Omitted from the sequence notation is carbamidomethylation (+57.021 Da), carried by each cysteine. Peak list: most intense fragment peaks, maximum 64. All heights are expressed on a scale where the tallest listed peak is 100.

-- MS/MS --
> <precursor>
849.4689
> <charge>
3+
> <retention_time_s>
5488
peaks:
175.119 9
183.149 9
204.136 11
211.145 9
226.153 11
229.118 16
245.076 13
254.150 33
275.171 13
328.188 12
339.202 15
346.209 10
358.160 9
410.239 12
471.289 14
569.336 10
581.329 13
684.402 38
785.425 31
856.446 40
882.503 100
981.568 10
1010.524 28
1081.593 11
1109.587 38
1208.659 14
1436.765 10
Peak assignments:
204.136  y2 +GK
275.171  y3 +A
346.209  y4 +A
684.402  y7 +PLQ
882.503  y9 +PT
981.568  y10 +V
569.336  b5
785.425  b7 +SE
856.446  b8 +A
1010.524  b10 +PG
1109.587  b11 +V
1208.659  b12 +V
1436.765  b14 +LD
1081.593  a11
183.149  internal-PL-CO
211.145  internal-PL
229.118  internal-EV
245.076  internal-DE
254.150  internal-PGV
328.188  internal-VLD
339.202  internal-PLQ
358.160  internal-LDE
410.239  internal-PLQA
581.329  internal-PGVVLD
Top candidate: AREVLSEAPGVVLDEVPTPLQAAGK (prob. 0.99)
Chemical formula: C112H188N30O37
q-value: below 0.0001
Residues whose order the peaks leave open: A1-L5, S6-E7, P9-G10, L13-D14, P17-T18, P19-Q21, G24-K25

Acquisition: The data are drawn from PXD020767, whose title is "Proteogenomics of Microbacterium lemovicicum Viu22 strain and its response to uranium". Organism of origin: Microbacterium sp. LEw-1055. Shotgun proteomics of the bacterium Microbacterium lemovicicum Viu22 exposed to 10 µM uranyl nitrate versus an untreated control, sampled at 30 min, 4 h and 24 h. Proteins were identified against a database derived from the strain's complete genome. Sample details: strain: Viu22. Digested with trypsin. Run on Q Exactive HF.